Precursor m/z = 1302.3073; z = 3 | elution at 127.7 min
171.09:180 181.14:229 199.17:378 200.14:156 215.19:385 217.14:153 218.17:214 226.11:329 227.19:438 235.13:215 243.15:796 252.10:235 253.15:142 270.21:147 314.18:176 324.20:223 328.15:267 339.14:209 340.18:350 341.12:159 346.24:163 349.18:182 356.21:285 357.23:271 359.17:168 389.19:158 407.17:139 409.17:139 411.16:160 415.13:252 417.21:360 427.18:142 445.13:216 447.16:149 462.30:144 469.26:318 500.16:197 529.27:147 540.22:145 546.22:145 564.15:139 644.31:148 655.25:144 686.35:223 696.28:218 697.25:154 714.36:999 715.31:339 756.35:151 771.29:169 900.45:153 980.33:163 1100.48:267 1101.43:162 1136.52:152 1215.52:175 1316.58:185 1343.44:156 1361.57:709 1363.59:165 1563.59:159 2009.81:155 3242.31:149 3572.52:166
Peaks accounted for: 215.19 a2; 218.17 y2; 226.11 b2-17 or b4-18^2; 235.13 b4^2; 243.15 b2; 328.15 a3 or b6^2; 339.14 b3-17; 349.18 y3; 356.21 b3; 462.30 y4; 469.26 b4; 540.22 b5; 655.25 b6; 1136.52 y10; 1361.57 y12
Best candidate: ELIIADNVHGESGLDGPALPEPTFAPQNC(cam)TAVELMAK
Match confidence: strong
Chemical formula: C170H270N44O57S2
Precursor mass error: -0.6 ppm
From protein: Pyrimidine-specific ribonucleoside hydrolase RihA (rihA, Q8XBL8)
Position in protein: 74-110
Species: Escherichia coli
Observed mass: 3903.900 Da

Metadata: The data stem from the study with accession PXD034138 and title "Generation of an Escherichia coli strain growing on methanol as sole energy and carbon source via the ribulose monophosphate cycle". The biological source of the sample is Escherichia coli. Recorded for this sample: material: cells. Cleaved with trypsin. MS instrument: Orbitrap Fusion Lumos. MS2 resolution: low (0.5 m/z tolerance).